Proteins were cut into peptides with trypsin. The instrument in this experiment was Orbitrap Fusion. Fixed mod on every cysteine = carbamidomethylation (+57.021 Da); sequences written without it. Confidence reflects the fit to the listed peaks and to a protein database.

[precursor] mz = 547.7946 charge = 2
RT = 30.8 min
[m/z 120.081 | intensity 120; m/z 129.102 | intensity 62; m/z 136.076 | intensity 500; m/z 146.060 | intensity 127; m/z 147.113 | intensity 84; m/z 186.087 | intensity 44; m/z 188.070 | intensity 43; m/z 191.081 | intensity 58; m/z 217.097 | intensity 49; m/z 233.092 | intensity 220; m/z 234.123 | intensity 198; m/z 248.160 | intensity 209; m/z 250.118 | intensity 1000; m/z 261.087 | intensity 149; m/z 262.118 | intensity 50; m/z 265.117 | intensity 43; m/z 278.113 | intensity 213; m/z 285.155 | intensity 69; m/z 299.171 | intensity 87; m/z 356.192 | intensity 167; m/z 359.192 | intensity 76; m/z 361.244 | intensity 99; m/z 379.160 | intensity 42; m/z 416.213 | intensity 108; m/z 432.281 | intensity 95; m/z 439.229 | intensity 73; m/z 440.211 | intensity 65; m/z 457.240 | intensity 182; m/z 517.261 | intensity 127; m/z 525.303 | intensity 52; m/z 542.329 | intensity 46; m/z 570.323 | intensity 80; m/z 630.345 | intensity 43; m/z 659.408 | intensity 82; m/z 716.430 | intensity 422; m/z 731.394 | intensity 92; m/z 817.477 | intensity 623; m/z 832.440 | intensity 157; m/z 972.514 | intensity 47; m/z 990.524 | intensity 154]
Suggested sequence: NYTGINAITK (prob. 99%)
Formula: C48H79N13O16 | Precursor error: -1.9 ppm | Intensity explained: 65% | Bonds covered: 7 of 9 | Measured neutral mass: 1093.575 Da
Peak assignments:
147.113,y1
248.160,y2
361.244,y3
432.281,y4
659.408,y6
716.430,y7
817.477,y8
278.113,b2
379.160,b3
129.102,y1-H2O
261.087,b2-NH3
250.118,a2
186.087,NA internal
265.117,YT internal
285.155,GIN internal
299.171,INA internal
356.192,GINA internal
136.076,imm. Y